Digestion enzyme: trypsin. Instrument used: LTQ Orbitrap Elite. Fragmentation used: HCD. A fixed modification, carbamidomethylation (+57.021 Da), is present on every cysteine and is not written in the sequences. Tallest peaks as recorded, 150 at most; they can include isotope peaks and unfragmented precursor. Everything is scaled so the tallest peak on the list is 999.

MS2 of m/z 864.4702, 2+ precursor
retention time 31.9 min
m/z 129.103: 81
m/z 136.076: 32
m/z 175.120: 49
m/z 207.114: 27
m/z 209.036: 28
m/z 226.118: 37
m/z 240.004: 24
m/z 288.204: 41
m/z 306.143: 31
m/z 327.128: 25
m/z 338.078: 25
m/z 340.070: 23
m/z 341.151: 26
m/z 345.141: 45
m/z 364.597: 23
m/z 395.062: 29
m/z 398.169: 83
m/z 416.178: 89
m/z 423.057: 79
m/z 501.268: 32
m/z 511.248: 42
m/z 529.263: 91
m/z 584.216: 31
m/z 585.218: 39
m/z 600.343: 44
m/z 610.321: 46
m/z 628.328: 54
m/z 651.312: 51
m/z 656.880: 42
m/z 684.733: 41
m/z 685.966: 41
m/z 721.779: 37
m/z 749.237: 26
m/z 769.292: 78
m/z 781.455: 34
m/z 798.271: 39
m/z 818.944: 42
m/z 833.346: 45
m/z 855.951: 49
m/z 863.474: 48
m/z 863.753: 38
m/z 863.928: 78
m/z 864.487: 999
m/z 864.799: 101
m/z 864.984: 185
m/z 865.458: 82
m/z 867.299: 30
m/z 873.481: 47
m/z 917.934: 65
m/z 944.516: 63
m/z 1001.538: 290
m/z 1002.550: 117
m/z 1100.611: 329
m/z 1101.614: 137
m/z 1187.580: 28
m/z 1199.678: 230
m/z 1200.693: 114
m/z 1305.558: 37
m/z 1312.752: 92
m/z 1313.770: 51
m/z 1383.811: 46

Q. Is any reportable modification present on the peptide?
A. No.

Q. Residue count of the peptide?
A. 17 residues long.

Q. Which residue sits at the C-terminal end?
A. Arginine, R.

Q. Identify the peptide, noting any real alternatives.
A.
1) GDATALVVGADNKVELR (firm, 99%)

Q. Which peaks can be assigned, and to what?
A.
| m/z | ion |
|---|---|
| 1100.611 | y10 |
| 1001.538 | y9 |
| 1199.678 | y11 |
| 1101.614 | y10 isotope |
| 1002.550 | y9 isotope |
| 1312.752 | y12 |
| 529.263 | b6 |
| 416.178 | b5 |
| 398.169 | b5-H2O |
| 944.516 | y8 |
| 628.328 | b7 |
| 175.120 | y1 |
| 855.951 | precursor-NH3++ |
| 873.481 | y7 |
| 1383.811 | y13 |
| 610.321 | b7-H2O |
| 345.141 | b4 |
| 600.343 | y11++ |
| 511.248 | b6-H2O |
| 656.880 | y12++ |
| 288.204 | y2 |
| 501.268 | y9++ |
| 327.128 | b4-H2O |

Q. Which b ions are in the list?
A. b4, b5, b6 and b7.